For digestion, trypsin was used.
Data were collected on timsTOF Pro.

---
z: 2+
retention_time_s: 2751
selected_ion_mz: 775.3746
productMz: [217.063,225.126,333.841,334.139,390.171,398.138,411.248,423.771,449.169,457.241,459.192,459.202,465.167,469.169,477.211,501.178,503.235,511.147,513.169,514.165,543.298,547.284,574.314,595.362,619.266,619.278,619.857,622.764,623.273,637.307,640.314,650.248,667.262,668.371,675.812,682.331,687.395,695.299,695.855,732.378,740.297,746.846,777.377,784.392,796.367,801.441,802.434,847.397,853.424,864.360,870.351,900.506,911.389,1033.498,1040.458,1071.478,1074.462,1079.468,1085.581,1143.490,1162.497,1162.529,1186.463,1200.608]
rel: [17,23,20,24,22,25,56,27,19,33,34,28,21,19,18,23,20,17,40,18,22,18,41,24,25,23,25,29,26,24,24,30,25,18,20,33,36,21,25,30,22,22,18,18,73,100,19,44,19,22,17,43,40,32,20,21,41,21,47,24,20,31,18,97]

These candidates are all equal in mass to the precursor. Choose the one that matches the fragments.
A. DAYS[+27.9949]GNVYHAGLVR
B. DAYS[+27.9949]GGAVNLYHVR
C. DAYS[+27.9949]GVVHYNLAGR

Candidate B. b and y ion matches: 5 for A, 11 for B and 5 for C.

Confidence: 90%
Marked peaks:
y3: 411.25
y4: 574.31
y5: 687.40
y6: 801.44
y7: 900.51
y10: 1085.58
y10^2: 543.30
y11: 1200.61
y12^2: 682.33
b4: 465.17
b7: 650.25